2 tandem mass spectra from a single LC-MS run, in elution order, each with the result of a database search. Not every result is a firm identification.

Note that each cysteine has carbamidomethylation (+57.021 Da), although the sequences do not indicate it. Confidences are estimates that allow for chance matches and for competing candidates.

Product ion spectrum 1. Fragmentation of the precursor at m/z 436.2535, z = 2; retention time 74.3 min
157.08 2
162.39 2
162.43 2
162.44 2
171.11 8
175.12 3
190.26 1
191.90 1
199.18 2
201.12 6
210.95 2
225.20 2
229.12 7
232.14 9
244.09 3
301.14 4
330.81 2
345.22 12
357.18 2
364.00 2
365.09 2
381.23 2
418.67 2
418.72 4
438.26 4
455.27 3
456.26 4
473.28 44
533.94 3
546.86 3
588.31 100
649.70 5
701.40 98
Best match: not identified

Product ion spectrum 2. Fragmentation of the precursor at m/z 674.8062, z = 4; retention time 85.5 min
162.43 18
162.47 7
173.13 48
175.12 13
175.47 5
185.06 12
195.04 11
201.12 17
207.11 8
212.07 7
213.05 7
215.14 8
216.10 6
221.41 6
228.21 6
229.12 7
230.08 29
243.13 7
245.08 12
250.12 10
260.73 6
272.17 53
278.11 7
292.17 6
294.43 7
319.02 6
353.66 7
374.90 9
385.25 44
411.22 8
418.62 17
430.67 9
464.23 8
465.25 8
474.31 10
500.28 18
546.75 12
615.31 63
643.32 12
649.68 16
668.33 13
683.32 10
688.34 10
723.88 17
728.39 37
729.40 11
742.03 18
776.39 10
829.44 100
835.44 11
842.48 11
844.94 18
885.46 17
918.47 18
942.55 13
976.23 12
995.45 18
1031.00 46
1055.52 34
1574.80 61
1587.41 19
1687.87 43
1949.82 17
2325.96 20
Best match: DNENYDEEIEVYKHHLEQTYK 90%
Interpreted peaks:
b2-H2O 212.07
b2-NH3 213.05
b2 230.08
y2-H2O 292.17
y3 411.22
y5 668.33
y17(3+) 742.03
y13-H2O(2+) 835.44
y7 918.47
y16(2+) 1031.00
y8 1055.52
y12 1574.80
y13 1687.87

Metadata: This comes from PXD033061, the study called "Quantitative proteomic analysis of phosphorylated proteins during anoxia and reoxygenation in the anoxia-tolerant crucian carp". Organism: Carassius carassius. The sample: material: brain; extract: phosphopeptides (TiO2 enrichment). The proteins were cleaved with trypsin. Instrument = Q Exactive.